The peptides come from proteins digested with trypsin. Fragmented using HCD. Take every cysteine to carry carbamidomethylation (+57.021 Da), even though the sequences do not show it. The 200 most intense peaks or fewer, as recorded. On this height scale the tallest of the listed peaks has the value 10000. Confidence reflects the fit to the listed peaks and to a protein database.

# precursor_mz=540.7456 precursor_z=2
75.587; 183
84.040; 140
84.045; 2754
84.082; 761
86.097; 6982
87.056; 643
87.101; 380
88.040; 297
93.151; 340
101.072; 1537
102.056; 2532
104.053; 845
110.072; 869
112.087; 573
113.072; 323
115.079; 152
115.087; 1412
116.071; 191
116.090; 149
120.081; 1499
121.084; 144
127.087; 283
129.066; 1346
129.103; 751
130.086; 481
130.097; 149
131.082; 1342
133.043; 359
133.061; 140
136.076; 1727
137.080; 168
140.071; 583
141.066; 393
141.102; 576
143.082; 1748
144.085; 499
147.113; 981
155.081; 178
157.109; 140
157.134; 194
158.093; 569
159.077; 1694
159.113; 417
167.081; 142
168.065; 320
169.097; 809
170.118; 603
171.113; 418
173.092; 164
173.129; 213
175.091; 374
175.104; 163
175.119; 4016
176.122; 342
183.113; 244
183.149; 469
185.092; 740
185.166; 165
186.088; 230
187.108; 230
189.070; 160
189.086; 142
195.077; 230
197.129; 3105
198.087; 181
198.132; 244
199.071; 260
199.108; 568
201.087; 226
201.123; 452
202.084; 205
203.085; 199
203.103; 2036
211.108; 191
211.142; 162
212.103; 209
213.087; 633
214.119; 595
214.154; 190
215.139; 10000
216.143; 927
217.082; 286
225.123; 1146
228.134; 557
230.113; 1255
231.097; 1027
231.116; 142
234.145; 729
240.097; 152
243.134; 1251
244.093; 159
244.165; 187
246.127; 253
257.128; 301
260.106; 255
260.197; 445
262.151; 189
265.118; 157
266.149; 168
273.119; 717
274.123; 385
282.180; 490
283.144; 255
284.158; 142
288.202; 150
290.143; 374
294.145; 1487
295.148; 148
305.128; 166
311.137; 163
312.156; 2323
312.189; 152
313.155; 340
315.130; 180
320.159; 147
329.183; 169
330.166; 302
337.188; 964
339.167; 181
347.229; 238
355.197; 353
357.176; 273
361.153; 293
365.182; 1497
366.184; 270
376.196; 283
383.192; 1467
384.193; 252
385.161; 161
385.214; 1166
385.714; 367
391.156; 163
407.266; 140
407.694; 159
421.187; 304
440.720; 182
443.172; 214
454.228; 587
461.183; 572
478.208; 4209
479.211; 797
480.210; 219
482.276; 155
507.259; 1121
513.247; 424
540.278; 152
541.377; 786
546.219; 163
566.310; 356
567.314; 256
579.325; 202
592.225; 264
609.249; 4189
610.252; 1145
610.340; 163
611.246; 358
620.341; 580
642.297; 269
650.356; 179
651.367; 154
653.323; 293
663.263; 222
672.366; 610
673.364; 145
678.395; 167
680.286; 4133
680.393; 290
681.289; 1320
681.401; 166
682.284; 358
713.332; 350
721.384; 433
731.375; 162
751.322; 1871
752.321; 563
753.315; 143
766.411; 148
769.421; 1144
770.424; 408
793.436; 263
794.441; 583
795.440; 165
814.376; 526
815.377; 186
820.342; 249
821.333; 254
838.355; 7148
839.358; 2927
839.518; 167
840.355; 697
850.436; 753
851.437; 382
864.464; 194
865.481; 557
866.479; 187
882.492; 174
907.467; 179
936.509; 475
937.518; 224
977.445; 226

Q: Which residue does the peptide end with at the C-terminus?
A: Arginine, symbol R.

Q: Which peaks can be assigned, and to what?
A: y1 = 175.12, y2 = 290.14, y3 = 421.19, y4 = 478.21, y5 = 609.25, y5^2 = 305.13, y6 = 680.29, y7 = 751.32, y8 = 838.36, b2 = 243.13, b3 = 330.17, y1-H2O = 157.11, y1-NH3 = 158.09, y2-NH3 = 273.12, y4-NH3 = 461.18, y5-NH3 = 592.23, y6-NH3 = 663.26, y8-H2O = 820.34, y8-NH3 = 821.33, b2-H2O = 225.12, b3-H2O = 312.16, b4-H2O = 383.19, b5-H2O = 454.23, b7-H2O = 642.30, a1 = 102.06, a2 = 215.14, AA-CO internal = 115.09, SA-CO internal = 131.08, SA-H2O internal = 141.07, AA internal = 143.08, SA internal = 159.08, IS-CO internal = 173.13, AM-CO internal = 175.09, IS-H2O internal = 183.11, MG internal = 189.07, IS internal = 201.12, AM internal = 203.09, SAA-H2O internal = 212.10, SAA internal = 230.11, AMG internal = 260.11, AAM internal = 274.12, SAAM internal = 361.15, imm E-H2O = 84.05, imm L/I = 86.10, imm D = 88.04, imm M = 104.05, imm R-NH3 = 112.09, imm L/I 13C = 87.10, AA-CO internal 13C = 116.09, AA internal 13C = 144.09, y1 13C = 176.12, a2 13C = 216.14, SAA internal 13C = 231.12, b4-H2O 13C = 384.19, y4 13C = 479.21, y4 13C2 = 480.21, y5 13C = 610.25, y6 13C = 681.29, y7 13C = 752.32, y8 13C = 839.36, y8 13C2 = 840.36

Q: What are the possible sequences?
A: EISAAMGMDR 99%

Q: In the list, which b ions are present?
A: b2 and b3.